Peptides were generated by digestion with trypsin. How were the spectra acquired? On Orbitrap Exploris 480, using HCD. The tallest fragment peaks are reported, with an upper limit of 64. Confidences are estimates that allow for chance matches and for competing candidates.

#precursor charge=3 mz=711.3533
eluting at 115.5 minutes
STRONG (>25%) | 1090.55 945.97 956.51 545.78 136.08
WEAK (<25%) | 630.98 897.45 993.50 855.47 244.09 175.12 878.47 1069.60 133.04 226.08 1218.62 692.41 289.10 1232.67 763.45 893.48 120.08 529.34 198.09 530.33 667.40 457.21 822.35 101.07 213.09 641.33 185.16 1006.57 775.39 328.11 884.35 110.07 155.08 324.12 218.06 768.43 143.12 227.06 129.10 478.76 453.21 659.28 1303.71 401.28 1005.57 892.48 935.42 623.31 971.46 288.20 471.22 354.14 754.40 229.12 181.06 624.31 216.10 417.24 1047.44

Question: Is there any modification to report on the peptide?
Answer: Yes. Modification list: carbamidomethylation on C9.

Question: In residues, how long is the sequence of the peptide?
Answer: 20 residues long.

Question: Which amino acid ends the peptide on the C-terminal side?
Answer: It is arginine (R).

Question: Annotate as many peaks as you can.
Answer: 175.12 y(1), 288.20 y(2), 401.28 y(3), 529.34 y(4), 692.41 y(5), 763.45 y(6), 878.47 y(7), 993.50 y(8), 1090.55 y(9), 545.78 y(9)^2, 1218.62 y(11), 471.22 b(5), 641.33 b(7), 754.40 b(8), 971.46 b(10), 354.14 b(4)-H2O, 453.21 b(5)-H2O, 623.31 b(7)-H2O, 624.31 b(7)-NH3, 289.10 int(C[Carbamidomethyl]GA), 328.11 int(PDD), 101.07 immonium Q, 133.04 immonium C(cam), 136.08 immonium Y

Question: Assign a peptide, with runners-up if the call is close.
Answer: EANGVLGIC[Carbamidomethyl]GAPDDAYQILR [probable]; or ENAGVLGIC[Carbamidomethyl]GAPDDAYQILR [unlikely]
The peaks leave doubt about the order of one residue pair.
Likely co-fragmented peptide: QDPPFDMAYITSTHLLER/3 at m/z 712.01, with 244.09 b(2), 417.24 y(3), 530.33 y(4), 855.47 y(7), 956.51 y(8), 1069.60 y(9), 1232.67 y(10), 1303.71 y(11)